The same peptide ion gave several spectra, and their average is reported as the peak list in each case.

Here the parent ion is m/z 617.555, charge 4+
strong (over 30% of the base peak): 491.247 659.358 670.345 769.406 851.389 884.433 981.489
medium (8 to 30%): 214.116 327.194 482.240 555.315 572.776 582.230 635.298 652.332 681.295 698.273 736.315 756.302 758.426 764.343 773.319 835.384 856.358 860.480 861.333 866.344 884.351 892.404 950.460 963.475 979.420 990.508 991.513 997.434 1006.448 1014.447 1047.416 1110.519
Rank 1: NVIIWGNHSSSQYPDVN[+0.9840]HATVK (very likely, 90%)
Molecular formula: C109H163N31O35 | Theoretical neutral mass: 2466.1928 Da | Bonds covered: 9 of 21 | Protein match: Malate dehydrogenase, cytoplasmic (Q08062) | Protein positions: 181-202 | Organism: Zea mays
Assigned peaks: 214.12 b(2) | 327.19 b(3) | 482.24 y(9)-18(2+) | 491.25 y(9)(2+) | 555.32 y(5) | 572.78 y(10)(2+) | 652.33 y(6)-18 | 670.35 y(6) | 769.41 y(7) | 884.43 y(8) | 963.48 y(9)-18 | 981.49 y(9) | 1014.45 y(18)(2+)

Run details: The biological material was derived from Zea mays. The fragmentation method was CID.